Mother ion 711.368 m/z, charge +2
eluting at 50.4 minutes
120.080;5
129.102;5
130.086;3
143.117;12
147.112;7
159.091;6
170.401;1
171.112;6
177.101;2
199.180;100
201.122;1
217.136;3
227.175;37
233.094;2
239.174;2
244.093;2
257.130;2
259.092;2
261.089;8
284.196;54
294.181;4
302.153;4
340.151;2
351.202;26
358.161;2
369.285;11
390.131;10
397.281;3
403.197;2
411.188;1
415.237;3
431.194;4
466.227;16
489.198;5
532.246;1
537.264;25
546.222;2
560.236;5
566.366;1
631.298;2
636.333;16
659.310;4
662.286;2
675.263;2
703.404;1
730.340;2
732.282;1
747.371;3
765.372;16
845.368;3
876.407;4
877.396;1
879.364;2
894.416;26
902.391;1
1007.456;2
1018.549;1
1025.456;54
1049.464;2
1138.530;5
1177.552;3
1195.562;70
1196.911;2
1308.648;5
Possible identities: {"IIGIMEEVADGFK": "near certain, 99%"}
PTMs: none
Molecular formula: C64H104N14O20S
Calculated mass: 1420.7272 Da
Bonds covered: 12 of 12
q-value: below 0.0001
Measured neutral mass: 1420.721 Da
Stretches of unproven order: none
Fragment matches:
120.080;5 "imm. F"
129.102;5 "y1-H2O"
130.086;3 "y1-NH3"
143.117;12 "internal IG-CO"
147.112;7 "y1"
159.091;6 "unknown"
170.401;1 "unknown"
171.112;6 "internal IG"
177.101;2 "unknown"
199.180;100 "a2"
201.122;1 "unknown"
217.136;3 "unknown"
227.175;37 "b2"
233.094;2 "internal ME-CO"
239.174;2 "unknown"
244.093;2 "internal ADG"
257.130;2 "unknown"
259.092;2 "internal EE"
261.089;8 "internal ME"
284.196;54 "b3"
294.181;4 "y2"
302.153;4 "internal GIM"
340.151;2 "internal EEV-H2O"
351.202;26 "y3"
358.161;2 "internal EEV"
369.285;11 "a4"
390.131;10 "internal MEE"
397.281;3 "b4"
403.197;2 "unknown"
411.188;1 "unknown"
415.237;3 "internal IGIM"
431.194;4 "internal GIME"
466.227;16 "y4"
489.198;5 "internal MEEV"
532.246;1 "unknown"
537.264;25 "y5"
546.222;2 "unknown"
560.236;5 "unknown"
566.366;1 "unknown"
631.298;2 "unknown"
636.333;16 "y6"
659.310;4 "unknown"
662.286;2 "unknown"
675.263;2 "unknown"
703.404;1 "unknown"
730.340;2 "unknown"
732.282;1 "unknown"
747.371;3 "y7-H2O"
765.372;16 "y7"
845.368;3 "unknown"
876.407;4 "y8-H2O"
877.396;1 "y8-NH3"
879.364;2 "unknown"
894.416;26 "y8"
902.391;1 "unknown"
1007.456;2 "unknown"
1018.549;1 "unknown"
1025.456;54 "y9"
1049.464;2 "unknown"
1138.530;5 "y10"
1177.552;3 "y11-H2O"
1195.562;70 "y11"
1196.911;2 "unknown"
1308.648;5 "y12"

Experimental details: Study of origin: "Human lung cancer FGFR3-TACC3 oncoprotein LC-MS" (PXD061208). In terms of species, the sample is from Homo sapiens. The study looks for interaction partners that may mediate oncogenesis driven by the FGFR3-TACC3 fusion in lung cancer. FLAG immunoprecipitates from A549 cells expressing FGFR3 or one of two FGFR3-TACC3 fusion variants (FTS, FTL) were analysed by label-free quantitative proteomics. The sample: strain: A549; material: cell lysate immunoprecipitate; genotype: FGFR3 overexpression; extract: anti-FLAG immunoprecipitation. Digestion was done with trypsin. The mass spectrometer used was Orbitrap Exploris 480, with HCD as the fragmentation method.